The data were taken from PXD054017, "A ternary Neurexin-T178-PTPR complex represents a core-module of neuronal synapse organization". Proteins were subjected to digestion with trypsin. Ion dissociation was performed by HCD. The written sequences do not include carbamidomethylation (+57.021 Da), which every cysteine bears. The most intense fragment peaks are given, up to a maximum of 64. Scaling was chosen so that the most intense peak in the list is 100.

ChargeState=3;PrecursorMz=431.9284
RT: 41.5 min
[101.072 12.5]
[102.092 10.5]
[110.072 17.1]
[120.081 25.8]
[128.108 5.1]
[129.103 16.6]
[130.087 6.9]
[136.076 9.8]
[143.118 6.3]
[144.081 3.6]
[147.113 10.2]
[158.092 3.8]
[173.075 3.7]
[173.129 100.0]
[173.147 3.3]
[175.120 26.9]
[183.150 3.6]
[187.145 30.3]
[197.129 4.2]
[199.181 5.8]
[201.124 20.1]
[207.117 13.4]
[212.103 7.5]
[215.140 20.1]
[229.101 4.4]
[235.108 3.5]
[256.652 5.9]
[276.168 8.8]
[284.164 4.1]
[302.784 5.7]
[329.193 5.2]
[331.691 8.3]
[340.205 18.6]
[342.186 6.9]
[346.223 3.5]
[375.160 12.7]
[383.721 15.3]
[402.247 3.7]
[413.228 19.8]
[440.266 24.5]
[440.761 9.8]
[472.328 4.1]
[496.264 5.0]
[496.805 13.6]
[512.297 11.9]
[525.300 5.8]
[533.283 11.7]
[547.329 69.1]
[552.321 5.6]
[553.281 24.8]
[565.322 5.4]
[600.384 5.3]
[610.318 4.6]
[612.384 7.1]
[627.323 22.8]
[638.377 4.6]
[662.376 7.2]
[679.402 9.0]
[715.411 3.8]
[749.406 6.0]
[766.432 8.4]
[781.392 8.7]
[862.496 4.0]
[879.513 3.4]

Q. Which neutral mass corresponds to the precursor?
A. 1292.763 Da, which is the difference m/z − 1.00728 multiplied by 3.

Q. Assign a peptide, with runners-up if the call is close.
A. TVTLLSPPRPGR (0.99)

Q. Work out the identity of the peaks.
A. 158.092 (y1-NH3), 173.129 (a2), 175.120 (y1), 187.145 (internal-TL-CO), 197.129 (internal-TL-H2O), 201.124 (b2), 215.140 (internal-TL), 284.164 (b3-H2O), 329.193 (y3), 331.691 (y6-NH3++), 340.205 (y6++), 383.721 (y7++), 440.266 (y8++), 496.805 (y9++), 547.329 (y10++), 565.322 (y5-NH3), 662.376 (y6-NH3), 679.402 (y6), 749.406 (y7-NH3), 766.432 (y7), 862.496 (y8-NH3), 879.513 (y8)